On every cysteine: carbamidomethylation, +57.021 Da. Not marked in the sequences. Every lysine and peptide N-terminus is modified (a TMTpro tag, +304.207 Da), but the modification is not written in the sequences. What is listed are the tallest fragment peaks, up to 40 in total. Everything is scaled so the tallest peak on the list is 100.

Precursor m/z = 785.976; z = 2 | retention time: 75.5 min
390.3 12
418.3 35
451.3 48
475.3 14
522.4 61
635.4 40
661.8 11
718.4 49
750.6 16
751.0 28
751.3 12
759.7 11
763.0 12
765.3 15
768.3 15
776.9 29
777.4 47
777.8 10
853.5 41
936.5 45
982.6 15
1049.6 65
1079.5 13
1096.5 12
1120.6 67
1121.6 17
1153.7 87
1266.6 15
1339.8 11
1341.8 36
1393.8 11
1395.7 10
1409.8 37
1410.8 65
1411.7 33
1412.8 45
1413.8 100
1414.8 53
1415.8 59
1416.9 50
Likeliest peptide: LGNEAFLAK
How sure: confident
PTMs: only the fixed ones; Calculated monoisotopic mass: 1569.9376 Da; Matched intensity: 48%; Bond coverage: 7 of 8; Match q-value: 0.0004; Protein: Valine--tRNA ligase (valS, A0ABY3WR93); Organism: Streptomyces formicae
Labelled peaks:
390.3 12 a1
418.3 35 b1
451.3 48 y1
475.3 14 b2
522.4 61 y2
635.4 40 y3
661.8 11 ?
718.4 49 b4
750.6 16 ?
751.0 28 ?
751.3 12 ?
759.7 11 ?
763.0 12 ?
765.3 15 ?
768.3 15 ?
776.9 29 precursor-18(2+)
777.4 47 ?
777.8 10 ?
853.5 41 y5
936.5 45 b6
982.6 15 y6
1049.6 65 b7
1079.5 13 y7-17
1096.5 12 y7
1120.6 67 b8
1121.6 17 b8 13C
1153.7 87 y8
1266.6 15 ?
1339.8 11 ?
1341.8 36 ?
1393.8 11 ?
1395.7 10 ?
1409.8 37 ?
1410.8 65 ?
1411.7 33 ?
1412.8 45 ?
1413.8 100 ?
1414.8 53 ?
1415.8 59 ?
1416.9 50 ?

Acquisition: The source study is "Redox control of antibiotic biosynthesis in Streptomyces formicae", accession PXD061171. Sampled organism(s): Streptomyces formicae. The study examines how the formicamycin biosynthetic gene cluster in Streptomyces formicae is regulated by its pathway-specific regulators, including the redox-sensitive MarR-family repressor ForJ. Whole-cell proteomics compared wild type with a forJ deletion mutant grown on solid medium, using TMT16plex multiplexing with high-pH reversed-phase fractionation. The sample: material: whole-cell biomass; medium: SFM agar; time: 5 days growth. Digestion protease: trypsin. Instrument: Orbitrap Eclipse, CID. The fragment scans are low resolution (about ±0.5 m/z).